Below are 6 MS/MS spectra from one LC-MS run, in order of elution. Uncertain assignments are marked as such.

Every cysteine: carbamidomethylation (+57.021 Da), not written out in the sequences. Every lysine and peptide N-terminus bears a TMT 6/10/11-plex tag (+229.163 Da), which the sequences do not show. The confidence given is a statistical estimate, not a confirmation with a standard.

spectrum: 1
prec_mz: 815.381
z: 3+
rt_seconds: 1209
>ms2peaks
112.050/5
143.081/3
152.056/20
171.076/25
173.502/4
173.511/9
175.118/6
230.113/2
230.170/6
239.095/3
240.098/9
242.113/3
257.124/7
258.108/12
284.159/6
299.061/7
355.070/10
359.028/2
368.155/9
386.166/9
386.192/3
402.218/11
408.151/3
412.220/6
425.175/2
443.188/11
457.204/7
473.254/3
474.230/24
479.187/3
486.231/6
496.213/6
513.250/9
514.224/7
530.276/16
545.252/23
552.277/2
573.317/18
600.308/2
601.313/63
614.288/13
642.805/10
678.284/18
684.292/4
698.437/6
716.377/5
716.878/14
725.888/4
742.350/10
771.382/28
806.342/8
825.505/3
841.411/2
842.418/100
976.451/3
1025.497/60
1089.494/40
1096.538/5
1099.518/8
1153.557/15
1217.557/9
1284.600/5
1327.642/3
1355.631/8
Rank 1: GDAGAP(ox)GAP(ox)GSQGAP(ox)GLQGM(ox)P(ox)GER (medium, 75%) / other (very low, 25%)
Labelled peaks:
  143.081 internal-P(ox)G-CO
  171.076 internal-P(ox)G
  175.118 y1+
  230.170 intact tag
  240.098 internal-P(ox)GS-H2O
  242.113 internal-GAP(ox)
  257.124 internal-QGA
  258.108 internal-P(ox)GS
  284.159 internal-P(ox)GL
  386.166 internal-P(ox)GSQ
  402.218 b2+
  412.220 internal-P(ox)GLQ
  443.188 internal-P(ox)GSQG
  457.204 y4-NH3+
  473.254 b3+
  474.230 y4+
  513.250 y10-CH4SO++
  514.224 internal-P(ox)GSQGA
  530.276 b4+
  545.252 y10++
  573.317 a5+
  601.313 b5+
  614.288 y6-CH4SO+
  678.284 y6+
  742.350 y7-CH4SO+
  771.382 b7+
  806.342 y7+
  842.418 b8+
  976.451 y9+
  1025.497 y10-CH4SO+
  1089.494 y10+
  1096.538 y11-CH4SO+
  1099.518 b11+
  1153.557 y12-CH4SO+
  1217.557 y12+
  1284.600 b13+
  1327.642 a14+
  1355.631 b14+

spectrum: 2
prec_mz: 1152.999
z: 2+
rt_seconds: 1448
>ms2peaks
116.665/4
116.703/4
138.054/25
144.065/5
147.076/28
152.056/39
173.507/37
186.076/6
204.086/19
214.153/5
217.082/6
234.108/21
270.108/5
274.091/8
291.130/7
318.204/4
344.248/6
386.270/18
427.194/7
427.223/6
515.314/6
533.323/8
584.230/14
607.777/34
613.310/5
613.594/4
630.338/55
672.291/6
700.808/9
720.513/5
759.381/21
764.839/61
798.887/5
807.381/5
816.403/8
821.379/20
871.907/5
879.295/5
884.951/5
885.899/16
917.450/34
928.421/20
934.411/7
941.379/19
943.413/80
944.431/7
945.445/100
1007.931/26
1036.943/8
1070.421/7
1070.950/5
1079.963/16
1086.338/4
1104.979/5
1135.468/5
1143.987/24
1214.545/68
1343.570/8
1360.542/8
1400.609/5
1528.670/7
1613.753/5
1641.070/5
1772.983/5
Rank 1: REDEGEPGDEGQLEDEGSQ (high, 99%)
Monoisotopic mass: 2303.9829 Da; Matched intensity: 72%; Source protein: Transcription elongation factor A protein-like 3 (TCEAL3, Q969E4); Taxon: Homo sapiens; Order taken from the database: P7-D9
Labelled peaks:
  147.076 y1+
  217.082 y2-NH3+
  234.108 y2+
  270.108 internal-PGD
  291.130 y3+
  386.270 b1+
  515.314 b2+
  584.230 internal-PGDEGQ
  607.777 b9++
  613.310 b3-NH3+
  630.338 b3+
  672.291 b10++
  700.808 b11++
  759.381 b4+
  764.839 b12++
  816.403 b5+
  821.379 b13++
  885.899 b14++
  917.450 a6+
  928.421 b6-NH3+
  934.411 b15-H2O++
  943.413 b15++
  945.445 b6+
  1007.931 b16++
  1070.950 b18-H2O++
  1079.963 b18++
  1143.987 prec-H2O++
  1214.545 b9+
  1360.542 y13+
  1400.609 b11+
  1528.670 b12+

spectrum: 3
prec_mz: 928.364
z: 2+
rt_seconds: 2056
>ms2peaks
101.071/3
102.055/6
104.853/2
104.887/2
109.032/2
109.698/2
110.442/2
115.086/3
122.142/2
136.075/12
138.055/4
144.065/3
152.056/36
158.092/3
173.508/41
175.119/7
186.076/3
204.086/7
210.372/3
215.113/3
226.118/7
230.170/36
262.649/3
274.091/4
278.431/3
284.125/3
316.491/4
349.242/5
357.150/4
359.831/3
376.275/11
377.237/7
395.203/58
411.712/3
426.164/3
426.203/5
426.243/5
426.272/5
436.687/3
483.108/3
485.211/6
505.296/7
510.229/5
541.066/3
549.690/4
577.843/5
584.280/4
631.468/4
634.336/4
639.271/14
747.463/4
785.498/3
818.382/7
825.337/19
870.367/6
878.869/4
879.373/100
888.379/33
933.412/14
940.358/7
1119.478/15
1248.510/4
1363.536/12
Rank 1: FQES(ph)DDADEDYGR (high, 99%)
Monoisotopic mass: 1854.7148 Da; Matched intensity: 57%; Source protein: Nuclear ubiquitous casein and cyclin-dependent kinase substrate 1 (NUCKS1, Q9H1E3); Taxon: Homo sapiens; Order taken from the database: S4-D5, A7-D8, Y11-G12
Labelled peaks:
  101.071 Imm-Q
  102.055 Imm-E
  136.075 Imm-Y
  158.092 y1-NH3+
  175.119 y1+
  215.113 y2-NH3+
  230.170 intact tag
  349.242 a1+
  377.237 b1+
  395.203 y3+
  505.296 b2+
  510.229 y4+
  634.336 b3+
  639.271 y5+
  818.382 b5-H3PO4+
  825.337 y7+
  879.373 prec-H3PO4++
  933.412 b6-H3PO4+
  940.358 y8+
  1119.478 b8-H3PO4+
  1248.510 b9-H3PO4+
  1363.536 b10-H3PO4+

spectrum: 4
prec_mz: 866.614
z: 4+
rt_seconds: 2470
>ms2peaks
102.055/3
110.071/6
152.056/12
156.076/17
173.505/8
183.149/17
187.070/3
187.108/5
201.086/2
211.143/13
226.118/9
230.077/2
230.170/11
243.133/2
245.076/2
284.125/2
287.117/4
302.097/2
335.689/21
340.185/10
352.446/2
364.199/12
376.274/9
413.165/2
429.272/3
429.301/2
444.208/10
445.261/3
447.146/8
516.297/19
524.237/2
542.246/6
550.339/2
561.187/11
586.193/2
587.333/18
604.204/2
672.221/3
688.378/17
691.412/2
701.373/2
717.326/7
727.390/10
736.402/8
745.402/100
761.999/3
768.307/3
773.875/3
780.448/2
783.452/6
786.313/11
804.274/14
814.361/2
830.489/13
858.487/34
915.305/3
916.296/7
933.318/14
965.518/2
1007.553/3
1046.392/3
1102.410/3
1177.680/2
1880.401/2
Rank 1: GASAATGIPLESDEDSNDNDNDIENENCMH (fairly high, 90%)
Monoisotopic mass: 3462.4263 Da; Matched intensity: 68%; Source protein: Ubiquitin carboxyl-terminal hydrolase 15 (USP15, Q9Y4E8); Taxon: Homo sapiens; Order taken from the database: G1-S3, P9-D22, N25-E26
Labelled peaks:
  102.055 Imm-E
  110.071 Imm-H
  156.076 y1+
  183.149 internal-IP-CO
  211.143 internal-IP
  230.077 internal-ND
  230.170 intact tag
  243.133 internal-LE
  245.076 internal-DE
  287.117 y2+
  340.185 internal-PLE
  445.261 b3+
  447.146 y3+
  516.297 b4+
  542.246 internal-PLESD
  561.187 y4+
  587.333 b5+
  672.221 y5-H2O+
  688.378 b6+
  727.390 b7-H2O+
  745.402 b7+
  804.274 y6+
  830.489 a8+
  858.487 b8+
  915.305 y7-H2O+
  916.296 y7-NH3+
  933.318 y7+
  1046.392 y8+

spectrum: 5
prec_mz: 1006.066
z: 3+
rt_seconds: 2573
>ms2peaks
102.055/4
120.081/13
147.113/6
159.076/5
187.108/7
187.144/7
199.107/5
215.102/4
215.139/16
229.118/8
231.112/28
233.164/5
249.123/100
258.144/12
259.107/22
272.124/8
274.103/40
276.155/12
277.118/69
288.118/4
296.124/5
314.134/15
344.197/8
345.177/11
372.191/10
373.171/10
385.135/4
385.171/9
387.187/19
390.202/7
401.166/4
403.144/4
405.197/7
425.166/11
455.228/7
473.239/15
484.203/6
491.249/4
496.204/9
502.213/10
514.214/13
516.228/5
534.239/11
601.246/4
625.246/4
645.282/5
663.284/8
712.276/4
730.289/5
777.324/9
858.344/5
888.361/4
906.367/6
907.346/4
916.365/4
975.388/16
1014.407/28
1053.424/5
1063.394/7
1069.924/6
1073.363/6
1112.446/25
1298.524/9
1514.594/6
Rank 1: not identified

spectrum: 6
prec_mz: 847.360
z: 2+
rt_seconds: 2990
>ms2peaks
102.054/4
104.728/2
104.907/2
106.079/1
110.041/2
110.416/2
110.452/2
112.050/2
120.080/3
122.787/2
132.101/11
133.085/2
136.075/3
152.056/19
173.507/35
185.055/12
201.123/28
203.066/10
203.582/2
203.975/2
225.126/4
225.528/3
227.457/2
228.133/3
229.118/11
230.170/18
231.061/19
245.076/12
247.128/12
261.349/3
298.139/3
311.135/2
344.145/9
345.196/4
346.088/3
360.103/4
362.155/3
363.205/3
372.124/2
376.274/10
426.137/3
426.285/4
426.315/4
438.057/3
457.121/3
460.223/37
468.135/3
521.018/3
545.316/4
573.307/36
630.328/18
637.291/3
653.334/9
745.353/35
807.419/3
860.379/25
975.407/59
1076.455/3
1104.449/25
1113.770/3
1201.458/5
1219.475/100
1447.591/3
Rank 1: DDIGDDDEDIDDI (high, 99%)
Monoisotopic mass: 1692.7053 Da; Matched intensity: 71%; Order taken from the database: none
Labelled peaks:
  102.054 Imm-E
  132.101 y1+
  203.066 internal-DD-CO
  229.118 y2-H2O+
  230.170 intact tag
  231.061 internal-DD
  245.076 internal-DE
  247.128 y2+
  344.145 y3-H2O+
  345.196 b1+
  346.088 internal-DDD
  360.103 internal-DDE
  362.155 y3+
  460.223 b2+
  545.316 a3+
  573.307 b3+
  630.328 b4+
  745.353 b5+
  860.379 b6+
  975.407 b7+
  1076.455 a8+
  1104.449 b8+
  1201.458 b9-H2O+
  1219.475 b9+
  1447.591 b11+

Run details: Sampled organism(s): Homo sapiens. Recorded for this sample: material: pituitary tumour tissue; clinical group: non-functioning pituitary tumour; extract: TiO2 phosphopeptide enrichment; tmt channels: non-invasive/non-recurrent (126), invasive (127, 129), recurrent (130); fraction: bRPLC fraction 3. The peptides come from proteins digested with trypsin. Instrument used: LTQ Orbitrap. Fragmentation used: HCD.